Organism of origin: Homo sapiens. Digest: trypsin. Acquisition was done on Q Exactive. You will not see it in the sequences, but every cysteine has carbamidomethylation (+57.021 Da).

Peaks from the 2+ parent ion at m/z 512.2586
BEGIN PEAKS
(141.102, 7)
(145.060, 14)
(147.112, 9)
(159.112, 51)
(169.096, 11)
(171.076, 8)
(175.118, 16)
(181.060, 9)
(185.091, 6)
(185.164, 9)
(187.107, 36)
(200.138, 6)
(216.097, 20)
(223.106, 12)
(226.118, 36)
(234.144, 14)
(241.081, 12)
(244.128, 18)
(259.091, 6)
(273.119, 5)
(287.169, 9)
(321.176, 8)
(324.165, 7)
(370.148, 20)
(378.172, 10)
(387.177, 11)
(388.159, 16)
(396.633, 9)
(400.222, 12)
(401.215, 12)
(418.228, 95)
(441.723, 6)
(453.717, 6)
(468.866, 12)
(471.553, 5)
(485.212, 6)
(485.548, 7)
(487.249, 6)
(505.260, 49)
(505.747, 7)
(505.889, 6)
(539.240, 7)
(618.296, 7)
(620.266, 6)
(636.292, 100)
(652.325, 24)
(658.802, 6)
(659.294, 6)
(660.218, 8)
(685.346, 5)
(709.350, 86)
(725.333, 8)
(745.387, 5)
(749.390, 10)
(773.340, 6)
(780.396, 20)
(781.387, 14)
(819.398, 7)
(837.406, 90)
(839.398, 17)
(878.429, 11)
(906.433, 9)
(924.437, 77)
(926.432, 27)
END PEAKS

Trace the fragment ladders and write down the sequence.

The neutral mass calculated from the precursor m/z 512.2586 and charge 2+ is 1022.503 Da.

The y ladder begins at 19.018 (water plus a proton) and is read from the C-terminus:
y1 147.112: +128.094 = K
y2 234.144: +87.032 = S
y3 321.176: +87.032 = S
y4 418.228: +97.052 = P
y5 505.260: +87.032 = S
y6 652.325: +147.065 = F
y7 709.350: +57.025 = G
y? 837.406: +128.056 = possibly Q, or A + G
y? 924.437: +87.031 = S
Going from the last y ion to the whole peptide (MH+): 99.07 = V

For the b series, read from the N-terminus and start from a proton (1.007):
b2 187.107: +186.100 = possibly S + V
b3 244.128: +57.021 = G

Joining the ladders at b 244.128 and y 709.350: 71.04 = A

Assigned peptide VSGAGFSPSSK, theoretical mass 1022.503 Da.

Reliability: 0.99
Explained peaks:
* 145.060 = internal-SG
* 147.112 = y1
* 159.112 = a2
* 169.096 = b2-H2O
* 185.091 = internal-SP
* 187.107 = b2
* 216.097 = internal-SGA
* 226.118 = b3-H2O
* 234.144 = y2
* 244.128 = b3
* 273.119 = internal-SGAG
* 321.176 = y3
* 400.222 = y4-H2O
* 418.228 = y4
* 453.717 = y10-H2O 2+
* 487.249 = y5-H2O
* 505.260 = y5
* 652.325 = y6
* 709.350 = y7
* 819.398 = y9-H2O
* 837.406 = y9
* 906.433 = y10-H2O
* 924.437 = y10